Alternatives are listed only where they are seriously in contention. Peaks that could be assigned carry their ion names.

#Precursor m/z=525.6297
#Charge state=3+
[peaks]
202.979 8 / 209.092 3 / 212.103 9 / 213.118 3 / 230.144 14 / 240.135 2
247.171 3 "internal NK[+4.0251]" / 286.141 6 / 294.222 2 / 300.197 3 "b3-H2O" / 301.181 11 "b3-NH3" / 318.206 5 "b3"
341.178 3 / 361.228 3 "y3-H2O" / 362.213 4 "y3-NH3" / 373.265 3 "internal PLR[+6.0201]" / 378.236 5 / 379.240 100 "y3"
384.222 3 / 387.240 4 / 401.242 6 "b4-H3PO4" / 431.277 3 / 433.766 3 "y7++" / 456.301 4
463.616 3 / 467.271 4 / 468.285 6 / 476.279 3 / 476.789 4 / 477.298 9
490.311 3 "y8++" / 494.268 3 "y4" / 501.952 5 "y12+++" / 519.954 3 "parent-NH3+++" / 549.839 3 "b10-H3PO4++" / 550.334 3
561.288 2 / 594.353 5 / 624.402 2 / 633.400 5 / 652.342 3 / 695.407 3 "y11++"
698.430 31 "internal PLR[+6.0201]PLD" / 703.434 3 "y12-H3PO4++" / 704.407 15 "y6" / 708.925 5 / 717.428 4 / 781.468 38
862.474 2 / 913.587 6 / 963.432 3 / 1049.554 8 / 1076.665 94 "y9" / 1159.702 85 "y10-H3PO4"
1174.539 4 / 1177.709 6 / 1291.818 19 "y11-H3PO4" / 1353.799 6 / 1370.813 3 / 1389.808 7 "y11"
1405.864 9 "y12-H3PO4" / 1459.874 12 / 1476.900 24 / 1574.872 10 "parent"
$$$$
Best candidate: ANK[+4.0251]T[+79.9663]PLR[+6.0201]PLDPTR[+6.0201]
Confidence: 99%
Chemical formula: C52[13C]12H108[2H]4N21O22P
Theoretical neutral mass: 1573.8682 Da
Cleavages seen: 9 of 12
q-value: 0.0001
Organism: Homo sapiens
Order not shown by the fragments: P8-L9, P11-R13

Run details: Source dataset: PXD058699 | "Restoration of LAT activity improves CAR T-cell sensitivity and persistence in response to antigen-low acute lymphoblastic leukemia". Organism: Homo sapiens. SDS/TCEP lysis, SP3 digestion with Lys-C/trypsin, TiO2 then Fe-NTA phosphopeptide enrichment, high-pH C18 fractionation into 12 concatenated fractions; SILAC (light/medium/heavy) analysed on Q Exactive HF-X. The peptides come from proteins digested with trypsin. The mass spectrometer used for acquisition was Q Exactive HF-X. Fragment peaks have been charge-reduced to 1+ wherever their charge could be determined.